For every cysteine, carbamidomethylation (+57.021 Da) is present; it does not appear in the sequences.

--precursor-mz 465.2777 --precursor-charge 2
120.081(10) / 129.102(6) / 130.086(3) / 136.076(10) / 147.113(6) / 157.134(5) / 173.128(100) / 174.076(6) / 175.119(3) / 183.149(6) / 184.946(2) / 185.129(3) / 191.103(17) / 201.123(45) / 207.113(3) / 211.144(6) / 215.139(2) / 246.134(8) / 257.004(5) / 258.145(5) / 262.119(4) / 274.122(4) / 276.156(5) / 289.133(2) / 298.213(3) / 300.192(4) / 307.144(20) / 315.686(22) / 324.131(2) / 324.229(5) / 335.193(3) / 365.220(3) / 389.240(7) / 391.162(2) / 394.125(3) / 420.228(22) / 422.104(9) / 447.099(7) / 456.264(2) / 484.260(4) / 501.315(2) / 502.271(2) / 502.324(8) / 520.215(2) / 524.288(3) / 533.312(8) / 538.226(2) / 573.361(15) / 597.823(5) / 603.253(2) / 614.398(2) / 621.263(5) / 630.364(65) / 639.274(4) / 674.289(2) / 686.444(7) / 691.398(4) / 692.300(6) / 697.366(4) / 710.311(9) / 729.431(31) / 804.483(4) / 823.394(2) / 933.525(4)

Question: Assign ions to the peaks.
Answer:
129.102	y1-H2O+
130.086	y1-NH3+
147.113	y1+
173.128	a2+
183.149	internal-PI-CO
201.123	b2+
211.144	internal-PI
274.122	internal-LC
289.133	y2-H2O+
300.192	b3+
307.144	y2+
315.686	y5++
324.229	internal-PIL
365.220	y6++
420.228	y3+
484.260	internal-PILC
533.312	y4+
630.364	y5+
729.431	y6+

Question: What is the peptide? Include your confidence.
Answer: SIVPILCK
Confidence: very strong